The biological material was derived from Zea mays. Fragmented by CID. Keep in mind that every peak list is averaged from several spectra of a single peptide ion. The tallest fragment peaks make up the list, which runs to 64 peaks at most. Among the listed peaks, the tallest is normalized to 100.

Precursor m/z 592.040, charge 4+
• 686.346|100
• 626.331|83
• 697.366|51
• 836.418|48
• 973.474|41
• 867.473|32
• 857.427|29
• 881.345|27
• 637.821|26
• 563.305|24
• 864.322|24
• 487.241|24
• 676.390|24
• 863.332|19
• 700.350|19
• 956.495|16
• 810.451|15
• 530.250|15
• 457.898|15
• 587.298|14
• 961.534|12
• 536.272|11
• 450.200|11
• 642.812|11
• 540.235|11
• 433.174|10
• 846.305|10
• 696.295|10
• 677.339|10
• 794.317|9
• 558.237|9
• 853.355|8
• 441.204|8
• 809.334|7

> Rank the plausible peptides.
NPTHPSC[Carbamidomethyl]SIPTSIHC[Carbamidomethyl]LSTSLR
Estimated probability: 99%

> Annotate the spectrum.
563.305 (y5), 676.390 (y6), 836.418 (y7), 973.474 (y8), 487.241 (y8++), 587.298 (y10++), 637.821 (y11++), 686.346 (y12++), 457.898 (y12+++), 450.200 (b4), 794.317 (b7), 881.345 (b8), 677.339 (y12-H2O++), 433.174 (b4-NH3), 863.332 (b8-H2O), 864.322 (b8-NH3), 853.355 (a8), 536.272 (internal PTSIH), 696.295 (internal PTSIHC[Carbamidomethyl])

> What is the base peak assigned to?
m/z 686.346 = y12++; the last 12 residues (PTSIHCLSTSLR), charge 2+.

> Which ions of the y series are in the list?
y5, y6, y7, y8, y10, y11 and y12.

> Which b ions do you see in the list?
b4, b7 and b8.

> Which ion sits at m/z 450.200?
m/z 450.200 represents b4, namely the first 4 residues (NPTH), charge 1+.